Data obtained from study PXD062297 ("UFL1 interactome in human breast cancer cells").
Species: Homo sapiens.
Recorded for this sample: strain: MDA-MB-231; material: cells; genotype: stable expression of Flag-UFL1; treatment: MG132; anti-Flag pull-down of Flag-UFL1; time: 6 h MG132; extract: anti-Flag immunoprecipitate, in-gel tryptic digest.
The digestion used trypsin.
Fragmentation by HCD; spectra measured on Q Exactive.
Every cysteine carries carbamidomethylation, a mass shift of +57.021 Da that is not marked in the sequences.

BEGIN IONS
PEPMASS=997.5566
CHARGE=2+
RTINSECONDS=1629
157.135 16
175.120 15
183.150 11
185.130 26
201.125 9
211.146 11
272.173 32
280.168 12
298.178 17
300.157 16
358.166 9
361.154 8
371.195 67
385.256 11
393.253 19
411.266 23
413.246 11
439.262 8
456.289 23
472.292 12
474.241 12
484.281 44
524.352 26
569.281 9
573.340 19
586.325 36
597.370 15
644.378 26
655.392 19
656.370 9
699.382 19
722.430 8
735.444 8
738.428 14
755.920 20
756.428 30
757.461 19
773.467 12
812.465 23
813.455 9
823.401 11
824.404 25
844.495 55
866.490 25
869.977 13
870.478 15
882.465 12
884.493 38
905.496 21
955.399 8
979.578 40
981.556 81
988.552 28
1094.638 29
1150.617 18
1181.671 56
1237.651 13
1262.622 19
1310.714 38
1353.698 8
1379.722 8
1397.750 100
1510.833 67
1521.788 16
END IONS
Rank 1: ALADILSESLHSLATSLPR
Probability correct: 0.99
Also possible: nothing close
Chemical formula: C87H148N24O29
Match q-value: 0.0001
Assignments: y13 1397.750, y9 981.556, b4 371.195, y14 1510.833, y11 1181.671, y8 844.495, b5 484.281, y12 1310.714, y2 272.173, y14++ isotope 756.428, y10 1094.638, parent-H2O++ 988.552, y6 644.378, b2 185.130, y15++ 812.465, a5 456.289, y17++ 905.496, y14++ 755.920, y7 757.461, y5 573.340, y13++ 699.382, b11 1150.617, internal SLP 298.178, a2 157.135, internal LAD 300.157, y1 175.120, b6 597.370, y16++ isotope 870.478, b12 1237.651, y16++ 869.977, b9-H2O 882.465, internal SLP-H2O 280.168, y4 472.292, internal LP-CO 183.150, internal LADI 413.246, y3 385.256, internal LP 211.146, internal LS 201.125